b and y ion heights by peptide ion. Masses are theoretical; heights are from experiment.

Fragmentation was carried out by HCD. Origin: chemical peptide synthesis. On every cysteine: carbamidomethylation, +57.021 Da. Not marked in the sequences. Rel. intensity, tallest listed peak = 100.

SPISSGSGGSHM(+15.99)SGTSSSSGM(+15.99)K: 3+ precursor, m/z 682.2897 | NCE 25
185.0921 18 b2
298.1761 22 b3
385.2082 12 b4
472.2402 6 b5
477.7174 3 b11^2
551.2351 7 b12^2
616.2937 4 b7
623.2618 3 b14^2
673.3151 5 b8
673.7857 3 b15^2
699.2978 4 y7
715.2877 7 y15^2
758.8038 10 y16^2
787.3145 29 y17^2
830.8305 40 y18^2
857.3669 3 y9
874.3465 100 y19^2
930.8885 29 y20^2
944.3989 6 y10

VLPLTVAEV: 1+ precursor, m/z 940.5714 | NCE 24
213.1598 1 b2
247.1288 1 y2
310.2125 4 b3
318.1660 2 y3
417.2344 1 y4
423.2966 5 b4
518.2820 9 y5
524.3442 17 b5
623.4127 40 b6
694.4498 40 b7
728.4189 100 y7
823.4924 46 b8
841.5029 2 y8

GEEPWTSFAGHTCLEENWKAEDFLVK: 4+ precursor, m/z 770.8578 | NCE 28
147.1128 22 y1
187.0713 100 b2
246.1812 12 y2
316.1139 26 b3
413.1667 5 b4
475.2713 6 y8^2
506.3337 17 y4
568.3110 4 y9^2
599.2460 5 b5
625.3324 7 y10^2
689.8537 13 y11^2
716.3457 18 y18^3
750.4033 11 y6
765.3685 33 y19^3
794.3792 54 y20^3
821.4404 24 y7
828.0618 71 y21^3
890.0882 46 y22^3
890.9324 8 y14^2
922.4391 100 y23^3
941.4562 16 y15^2
949.5353 7 y8
965.4533 9 y24^3
1038.4963 17 y17^2
1074.0149 11 y18^2
1191.0652 8 y20^2
1241.5890 17 y21^2

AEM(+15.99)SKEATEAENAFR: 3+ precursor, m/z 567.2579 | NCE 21
175.1190 13 y1
201.0870 60 b2
322.1874 17 y2
354.1772 22 y6^2
393.2245 24 y3
418.6985 21 y7^2
432.6920 26 b8^2
469.2223 22 y8^2
497.2133 78 b9^2
507.2674 72 y4
532.7319 59 b10^2
597.2532 29 b11^2
636.3100 80 y5
676.8257 33 y12^2
707.3471 73 y6
750.3434 100 y13^2
763.3274 19 b14^2
763.3291 19 b7
836.3897 36 y7
864.3768 25 b8
993.4194 14 b9
1064.4564 10 b10

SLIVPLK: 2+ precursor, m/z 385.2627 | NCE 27
147.1128 17 y1
201.1234 35 b2
260.1969 6 y2
285.2047 1 y5^2
314.2074 7 b3
341.7467 1 y6^2
357.2496 100 y3
456.3181 30 y4
569.4021 52 y5
682.4861 1 y6

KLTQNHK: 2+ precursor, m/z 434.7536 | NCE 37
147.1128 57 y1
242.1863 20 b2
284.1717 66 y2
398.2146 38 y3
526.2732 6 y4
627.3209 100 y5
722.3944 33 b6
740.4050 64 y6

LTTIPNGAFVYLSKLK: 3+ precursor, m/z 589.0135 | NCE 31
147.1128 6 y1
215.1390 31 b2
260.1969 5 y2
294.7076 1 y5^2
316.1867 3 b3
376.2393 3 y6^2
388.2918 2 y3
425.7735 1 y7^2
475.3239 9 y4
499.3077 1 y8^2
534.8262 1 y9^2
563.3370 2 y10^2
588.4079 6 y5
620.3585 5 y11^2
668.8848 100 y12^2
697.3879 1 b7
725.4268 9 y13^2
751.4713 20 y6
753.4218 6 b14^2
768.4250 3 b8
775.9507 1 y14^2
809.9638 1 b15^2
826.4745 2 y15^2
850.5397 10 y7
915.4935 2 b9
997.6081 10 y8
1068.6451 2 y9
1125.6666 6 y10
1239.7096 5 y11
1336.7623 11 y12

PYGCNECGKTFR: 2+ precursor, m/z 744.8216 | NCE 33
175.1190 17 y1
261.1234 27 b2
318.1448 17 b3
322.1874 10 y2
384.6947 1 y6^2
423.2350 22 y3
478.1755 8 b4
506.2375 4 y8^2
551.3300 5 y4
586.2528 11 y9^2
592.2184 3 b5
608.3515 21 y5
614.7635 53 y10^2
696.2952 61 y11^2
721.2610 5 b6
768.3821 36 y6
897.4247 23 y7
1011.4677 33 y8
1066.4081 3 b9
1167.4558 2 b10
1171.4983 18 y9
1228.5198 100 y10
1314.5242 2 b11
1391.5831 33 y11

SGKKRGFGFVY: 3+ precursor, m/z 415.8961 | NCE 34
137.0815 6 b3^2
145.0608 4 b2
182.0812 100 y1
273.1557 1 b3
281.1496 3 y2
381.2245 5 b7^2
409.7352 13 b8^2
483.2694 80 b9^2
532.8036 18 b10^2
557.3518 2 b5
614.3733 1 b6
761.4417 4 b7
818.4631 7 b8
965.5316 15 b9